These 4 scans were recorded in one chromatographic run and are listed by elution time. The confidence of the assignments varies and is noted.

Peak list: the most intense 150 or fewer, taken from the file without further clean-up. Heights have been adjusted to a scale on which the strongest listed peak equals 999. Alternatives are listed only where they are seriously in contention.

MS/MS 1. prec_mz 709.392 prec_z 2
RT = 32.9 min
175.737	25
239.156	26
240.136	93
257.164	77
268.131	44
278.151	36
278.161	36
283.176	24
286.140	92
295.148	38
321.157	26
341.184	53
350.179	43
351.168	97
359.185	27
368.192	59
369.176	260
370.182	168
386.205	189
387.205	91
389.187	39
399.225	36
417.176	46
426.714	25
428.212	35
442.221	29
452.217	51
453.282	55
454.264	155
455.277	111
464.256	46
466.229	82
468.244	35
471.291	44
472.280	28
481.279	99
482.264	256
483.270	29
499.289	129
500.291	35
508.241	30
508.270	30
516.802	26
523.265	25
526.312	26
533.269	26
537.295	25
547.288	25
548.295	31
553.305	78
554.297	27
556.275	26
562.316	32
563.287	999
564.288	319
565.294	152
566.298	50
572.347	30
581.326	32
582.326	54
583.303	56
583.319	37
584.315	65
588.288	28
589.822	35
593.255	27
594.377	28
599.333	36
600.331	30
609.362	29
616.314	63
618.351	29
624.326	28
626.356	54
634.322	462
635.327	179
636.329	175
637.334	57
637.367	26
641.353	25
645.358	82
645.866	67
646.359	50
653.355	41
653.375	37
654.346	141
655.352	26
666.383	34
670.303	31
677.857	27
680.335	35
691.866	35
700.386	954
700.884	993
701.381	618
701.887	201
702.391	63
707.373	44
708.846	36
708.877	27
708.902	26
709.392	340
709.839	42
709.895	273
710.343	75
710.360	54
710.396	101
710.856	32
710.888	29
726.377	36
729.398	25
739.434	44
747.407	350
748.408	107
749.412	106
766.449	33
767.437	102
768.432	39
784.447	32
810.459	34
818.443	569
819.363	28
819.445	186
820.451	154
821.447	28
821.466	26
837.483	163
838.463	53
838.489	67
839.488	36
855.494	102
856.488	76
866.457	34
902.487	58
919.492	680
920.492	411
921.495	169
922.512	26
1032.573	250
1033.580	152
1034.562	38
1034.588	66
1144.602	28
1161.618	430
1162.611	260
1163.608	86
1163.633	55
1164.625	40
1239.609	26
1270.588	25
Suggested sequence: QKEITALAPSTMK (99%)
Explained intensity: 77%
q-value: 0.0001
Peptide ends: one end was not made by the enzyme
Explained peaks: y5 at 563.287, p-NH3++ at 700.884, p-H2O++ at 700.386, y9 at 919.492, p-NH3++ iso1 at 701.381, y8 at 818.443, y6 at 634.322, y11 at 1161.618, y9 iso1 at 920.492, y7 at 747.407, p++ at 709.392, y5 iso1 at 564.288, p++ iso1 at 709.895, b3-NH3 at 369.176, y11 iso1 at 1162.611, b4-NH3 at 482.264, y10 at 1032.573, p-NH3++ iso2 at 701.887, b3 at 386.205, y8 iso1 at 819.445, y6 iso1 at 635.327, y9 iso2 at 921.495, b8-H2O at 837.483, y8 iso2 at 820.451, y5 iso2 at 565.294, y10 iso1 at 1033.580, b6-NH3 at 654.346, b4 at 499.289, y7 iso1 at 748.408, b8 at 855.494, b7-NH3 at 767.437, p++ iso2 at 710.396, b4-H2O at 481.279, b2-NH3 at 240.136, internal PST at 286.140, b3 iso1 at 387.205, y11 iso2 at 1163.608, y4 at 466.229, y12++ at 645.358, b2 at 257.164, b8-H2O iso1 at 838.489, y10 iso2 at 1034.588, p-NH3++ iso3 at 702.391, y6-H2O at 616.314, b3-H2O at 368.192, b5-NH3 at 583.303, b5-H2O at 582.326, b8-NH3 at 838.463, y5 iso3 at 566.298, internal PST-H2O at 268.131, a4 at 471.291, b6-H2O at 653.355, b8-H2O iso2 at 839.488, y2 at 278.151, b4 iso1 at 500.291, b7-H2O at 766.449, b7 at 784.447, y10-NH3++ at 508.270, b4-NH3 iso1 at 483.270, internal KEIT at 472.280, y8 iso3 at 821.447, y11-NH3 at 1144.602, b6-NH3 iso1 at 655.352, y7-H2O at 729.398

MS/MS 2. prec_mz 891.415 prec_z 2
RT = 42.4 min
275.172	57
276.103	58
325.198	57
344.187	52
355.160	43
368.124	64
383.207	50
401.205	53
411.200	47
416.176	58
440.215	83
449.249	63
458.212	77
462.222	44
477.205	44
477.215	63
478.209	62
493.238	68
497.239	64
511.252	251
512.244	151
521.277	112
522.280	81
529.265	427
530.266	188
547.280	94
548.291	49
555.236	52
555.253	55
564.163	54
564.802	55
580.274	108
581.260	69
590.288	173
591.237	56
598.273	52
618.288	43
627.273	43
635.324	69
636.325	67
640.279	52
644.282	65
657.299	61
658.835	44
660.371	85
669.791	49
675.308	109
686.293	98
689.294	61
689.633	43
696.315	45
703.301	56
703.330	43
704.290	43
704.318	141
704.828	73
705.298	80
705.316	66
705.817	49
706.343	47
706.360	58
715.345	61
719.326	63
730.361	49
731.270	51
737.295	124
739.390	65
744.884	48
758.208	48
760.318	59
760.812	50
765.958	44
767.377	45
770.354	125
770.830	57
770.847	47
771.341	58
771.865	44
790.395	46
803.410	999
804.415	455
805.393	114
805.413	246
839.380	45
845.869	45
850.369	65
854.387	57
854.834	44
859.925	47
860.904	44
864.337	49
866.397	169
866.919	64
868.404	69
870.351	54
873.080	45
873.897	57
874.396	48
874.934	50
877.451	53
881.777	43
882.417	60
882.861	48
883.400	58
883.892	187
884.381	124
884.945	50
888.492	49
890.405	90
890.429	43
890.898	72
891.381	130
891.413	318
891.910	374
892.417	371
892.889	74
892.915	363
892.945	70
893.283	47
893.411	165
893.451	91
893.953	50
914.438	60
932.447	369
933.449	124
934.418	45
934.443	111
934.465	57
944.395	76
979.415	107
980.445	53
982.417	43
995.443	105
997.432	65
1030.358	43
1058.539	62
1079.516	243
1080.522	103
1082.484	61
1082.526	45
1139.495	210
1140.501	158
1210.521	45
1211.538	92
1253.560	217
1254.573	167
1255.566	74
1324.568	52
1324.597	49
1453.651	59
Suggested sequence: EITNAC(+71.04)FEPANQM(+15.99)VK (99%)
Explained intensity: 47%
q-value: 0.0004
Peptide ends: one end was not made by the enzyme
Explained peaks: y7 at 803.410, y7 iso1 at 804.415, b5 at 529.265, p++ iso1 at 891.910, p++ iso2 at 892.417, y8 at 932.447, p++ iso3 at 892.915, p++ at 891.413, b5-H2O at 511.252, y7 iso2 at 805.413, y9 at 1079.516, y10 at 1253.560, b5 iso1 at 530.266, y10 iso1 at 1254.573, b5-NH3 at 512.244, y13++ at 770.354, y8 iso1 at 933.449, y4 at 521.277, b8 at 979.415, y9 iso1 at 1080.522, b6-NH3 at 686.293, b4-H2O at 440.215, y4 iso1 at 522.280, y8-NH3++ at 458.212, y10 iso2 at 1255.566, y5 at 635.324, b7 at 850.369, internal PANQM(+15.99)V at 657.299, p-H2O++ at 882.417, y8-H2O at 914.438, internal QM(+15.99) at 276.103, y6 at 706.360, b6 at 703.301, b3 at 344.187, y11 at 1324.597, internal PANQ at 411.200, y5-NH3 at 618.288

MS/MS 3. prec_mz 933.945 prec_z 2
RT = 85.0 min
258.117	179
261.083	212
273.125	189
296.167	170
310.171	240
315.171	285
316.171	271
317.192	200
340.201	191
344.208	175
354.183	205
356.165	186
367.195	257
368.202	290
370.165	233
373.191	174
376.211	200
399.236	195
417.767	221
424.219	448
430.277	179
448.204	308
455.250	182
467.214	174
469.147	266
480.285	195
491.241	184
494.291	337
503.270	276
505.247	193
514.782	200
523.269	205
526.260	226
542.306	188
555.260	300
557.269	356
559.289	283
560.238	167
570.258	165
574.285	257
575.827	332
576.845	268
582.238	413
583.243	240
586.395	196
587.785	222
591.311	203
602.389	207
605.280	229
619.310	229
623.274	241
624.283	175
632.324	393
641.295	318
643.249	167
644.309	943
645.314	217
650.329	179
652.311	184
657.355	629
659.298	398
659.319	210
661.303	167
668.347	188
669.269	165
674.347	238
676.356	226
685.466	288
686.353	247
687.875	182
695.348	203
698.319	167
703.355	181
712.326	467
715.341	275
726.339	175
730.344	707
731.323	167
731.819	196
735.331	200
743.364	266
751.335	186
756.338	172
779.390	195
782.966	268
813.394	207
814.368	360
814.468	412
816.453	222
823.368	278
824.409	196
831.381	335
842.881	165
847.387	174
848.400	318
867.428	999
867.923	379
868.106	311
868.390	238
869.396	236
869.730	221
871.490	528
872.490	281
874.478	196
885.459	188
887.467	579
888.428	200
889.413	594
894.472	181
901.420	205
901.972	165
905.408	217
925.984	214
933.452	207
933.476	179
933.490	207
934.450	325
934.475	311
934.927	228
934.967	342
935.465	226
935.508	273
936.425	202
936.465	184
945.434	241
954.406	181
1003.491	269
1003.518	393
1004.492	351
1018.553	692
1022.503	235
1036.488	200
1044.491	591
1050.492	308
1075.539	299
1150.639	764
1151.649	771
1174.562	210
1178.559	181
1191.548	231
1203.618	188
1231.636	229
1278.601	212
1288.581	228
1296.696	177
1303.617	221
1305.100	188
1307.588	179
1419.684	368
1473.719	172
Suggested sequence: GTGGVDTAATGGVFDISNLD (80%)
Explained peaks: b9 at 730.344, b13 at 1044.491, b9-H2O at 712.326, b8 at 659.298, b16 at 1419.684, b10 at 831.381, b8-H2O at 641.295, y4 at 448.204, y7 at 823.368, b12 at 945.434, b14 at 1191.548, b15-H2O at 1288.581, y8-NH3 at 905.408, b5-H2O at 354.183, y10 at 1036.488, b7-H2O at 570.258

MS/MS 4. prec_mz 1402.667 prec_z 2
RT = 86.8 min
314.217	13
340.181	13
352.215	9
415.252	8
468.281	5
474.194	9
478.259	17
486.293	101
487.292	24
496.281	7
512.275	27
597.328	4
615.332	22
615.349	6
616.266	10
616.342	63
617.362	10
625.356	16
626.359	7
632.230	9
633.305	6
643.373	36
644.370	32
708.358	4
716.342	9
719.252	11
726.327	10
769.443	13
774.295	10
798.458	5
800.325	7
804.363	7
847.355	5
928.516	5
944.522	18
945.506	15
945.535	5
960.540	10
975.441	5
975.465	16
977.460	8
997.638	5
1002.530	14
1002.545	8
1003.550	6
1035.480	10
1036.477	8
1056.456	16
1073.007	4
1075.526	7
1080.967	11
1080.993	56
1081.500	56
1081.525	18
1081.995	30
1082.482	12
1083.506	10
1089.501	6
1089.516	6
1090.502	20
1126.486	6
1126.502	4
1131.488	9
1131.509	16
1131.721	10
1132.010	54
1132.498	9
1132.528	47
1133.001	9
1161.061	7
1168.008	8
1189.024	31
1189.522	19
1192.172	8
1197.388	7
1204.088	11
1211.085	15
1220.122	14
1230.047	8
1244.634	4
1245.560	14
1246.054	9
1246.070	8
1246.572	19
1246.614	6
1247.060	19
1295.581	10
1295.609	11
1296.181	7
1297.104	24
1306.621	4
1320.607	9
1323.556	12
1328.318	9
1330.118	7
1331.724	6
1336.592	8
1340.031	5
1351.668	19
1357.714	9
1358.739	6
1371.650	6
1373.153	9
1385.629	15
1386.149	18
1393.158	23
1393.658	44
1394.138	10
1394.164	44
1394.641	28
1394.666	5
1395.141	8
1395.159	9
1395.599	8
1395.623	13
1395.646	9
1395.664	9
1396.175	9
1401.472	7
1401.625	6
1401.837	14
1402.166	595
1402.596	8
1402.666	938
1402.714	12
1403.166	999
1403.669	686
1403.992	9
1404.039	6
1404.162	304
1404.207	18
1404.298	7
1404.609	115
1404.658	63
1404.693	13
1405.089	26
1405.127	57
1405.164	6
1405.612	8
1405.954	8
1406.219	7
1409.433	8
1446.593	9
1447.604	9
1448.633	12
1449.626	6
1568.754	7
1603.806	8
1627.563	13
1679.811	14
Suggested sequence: LTVIDTPGFGDQINNENC(+71.04)WEPIEK via the M+1 peak (70%)
Explained peaks: p++ iso2 at 1403.166, p++ iso1 at 1402.666, p++ iso3 at 1403.669, p++ at 1402.166, y4 at 486.293, y18++ at 1080.993, y18++ iso1 at 1081.500, y19++ iso1 at 1132.010, p-NH3++ at 1393.658, p-NH3++ iso1 at 1394.164, b6 at 643.373, y20++ at 1189.024, y18++ iso2 at 1081.995, y4 iso1 at 487.292, p-H2O++ at 1393.158, y5 at 615.332, y8 iso1 at 1090.502, y21++ iso2 at 1246.572, y20++ iso1 at 1189.522, b9 at 944.522, y19++ at 1131.509, y7 at 975.465, b6-H2O at 625.356, y21++ at 1245.560, p-NH3++ iso3 at 1395.159, y21++ iso1 at 1246.054, b13 at 1357.714, y21++ iso1 at 1246.070, y23-H2O++ at 1336.592, b6-H2O iso1 at 626.359, b15-NH3 at 1568.754, y8 at 1089.501, p-NH3++ iso2 at 1394.666, y4-H2O at 468.281, y5-H2O at 597.328, b12 at 1244.634

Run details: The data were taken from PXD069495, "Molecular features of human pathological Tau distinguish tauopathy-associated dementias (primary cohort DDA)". The sample derives from Homo sapiens. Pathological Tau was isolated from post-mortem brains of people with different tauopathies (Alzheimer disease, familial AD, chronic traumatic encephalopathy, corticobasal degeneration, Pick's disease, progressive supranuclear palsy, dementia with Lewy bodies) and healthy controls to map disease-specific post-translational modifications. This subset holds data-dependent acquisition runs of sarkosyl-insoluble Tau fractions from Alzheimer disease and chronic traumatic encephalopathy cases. Sample details: material: cerebral cortex; clinical group: Alzheimer disease; extract: sarkosyl-insoluble fraction. Proteins were digested with trypsin. These spectra were measured on timsTOF Pro.